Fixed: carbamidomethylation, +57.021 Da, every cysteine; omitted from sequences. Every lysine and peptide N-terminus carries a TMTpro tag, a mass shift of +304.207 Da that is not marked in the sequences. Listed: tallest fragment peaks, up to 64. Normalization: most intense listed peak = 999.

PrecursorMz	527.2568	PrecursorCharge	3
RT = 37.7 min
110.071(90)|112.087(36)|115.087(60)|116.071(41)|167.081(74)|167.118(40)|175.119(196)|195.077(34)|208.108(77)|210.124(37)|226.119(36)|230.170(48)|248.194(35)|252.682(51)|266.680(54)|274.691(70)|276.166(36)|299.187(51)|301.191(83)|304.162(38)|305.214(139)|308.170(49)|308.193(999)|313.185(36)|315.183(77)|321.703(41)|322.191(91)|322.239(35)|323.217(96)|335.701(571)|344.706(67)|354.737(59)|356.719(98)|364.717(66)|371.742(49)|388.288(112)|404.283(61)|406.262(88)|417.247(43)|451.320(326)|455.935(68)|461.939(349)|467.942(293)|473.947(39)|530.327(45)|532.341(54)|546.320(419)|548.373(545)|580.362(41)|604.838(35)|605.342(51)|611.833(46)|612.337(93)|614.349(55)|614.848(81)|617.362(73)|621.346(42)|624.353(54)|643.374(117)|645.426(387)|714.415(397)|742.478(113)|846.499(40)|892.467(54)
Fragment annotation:
ion	m/z
y1+ +R	175.119
y2+ +E	304.162
y3+ +I	417.247
y4+ +L	530.327
y5+ +S	617.362
y6+ +P	714.415
b2++ +RA	266.680
b3-H3PO4++	301.191
imm. R-NH3	112.087
cleaved tag	305.214
Interpretation: RAS[+79.9663]S[+79.9663]PSLIER
Est. probability: 90%
Runners-up: -
Calculated monoisotopic mass: 1578.7493 Da | Mass error: -0.4 ppm | Taxon: Homo sapiens

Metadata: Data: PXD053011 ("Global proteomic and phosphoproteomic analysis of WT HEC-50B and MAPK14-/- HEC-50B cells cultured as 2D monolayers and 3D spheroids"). This one is from Homo sapiens. Conditions of this sample: strain: HEC-50B; material: cells; time: 12 days culture; extract: phosphopeptides (Fe-NTA enrichment); mixed conditions: wild type and MAPK14 knockout, 2D monolayer and 3D spheroid; fraction: 4. Digestion: trypsin. Peptides were fragmented with HCD and the spectra were recorded on Orbitrap Exploris 480.